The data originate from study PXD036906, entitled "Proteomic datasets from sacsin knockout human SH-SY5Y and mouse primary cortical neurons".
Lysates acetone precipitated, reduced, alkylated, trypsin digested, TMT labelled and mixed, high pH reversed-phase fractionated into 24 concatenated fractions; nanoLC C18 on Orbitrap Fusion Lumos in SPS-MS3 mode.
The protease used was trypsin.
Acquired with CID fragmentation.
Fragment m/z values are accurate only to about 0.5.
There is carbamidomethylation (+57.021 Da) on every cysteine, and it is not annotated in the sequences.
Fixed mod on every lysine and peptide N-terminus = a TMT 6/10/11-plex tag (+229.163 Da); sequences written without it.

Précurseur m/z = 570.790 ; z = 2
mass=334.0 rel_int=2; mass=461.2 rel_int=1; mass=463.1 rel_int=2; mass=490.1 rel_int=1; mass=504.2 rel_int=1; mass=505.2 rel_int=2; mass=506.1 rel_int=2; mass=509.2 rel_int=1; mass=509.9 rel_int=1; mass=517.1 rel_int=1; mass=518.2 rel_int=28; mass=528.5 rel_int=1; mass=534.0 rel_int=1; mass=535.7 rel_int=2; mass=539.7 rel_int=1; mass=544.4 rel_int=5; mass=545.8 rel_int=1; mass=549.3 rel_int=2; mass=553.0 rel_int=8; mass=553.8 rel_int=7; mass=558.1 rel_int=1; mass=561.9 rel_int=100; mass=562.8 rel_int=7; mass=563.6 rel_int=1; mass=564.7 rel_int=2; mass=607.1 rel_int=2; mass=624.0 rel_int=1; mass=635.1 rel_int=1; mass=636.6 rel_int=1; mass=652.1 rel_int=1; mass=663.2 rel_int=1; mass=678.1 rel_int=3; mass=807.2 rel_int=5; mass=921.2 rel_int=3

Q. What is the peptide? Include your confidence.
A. YLTAENNS
Conf.: 99%

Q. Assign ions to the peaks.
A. 506.1 [b2], 678.1 [b4], 807.2 [b5], 921.2 [b6], 518.2 [b7^2], 561.9 [prec-18^2]

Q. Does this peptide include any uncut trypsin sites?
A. Zero.

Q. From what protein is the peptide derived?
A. Xylosyl- and glucuronyltransferase LARGE1 (Large1, Q9Z1M7), residues 749 to 756.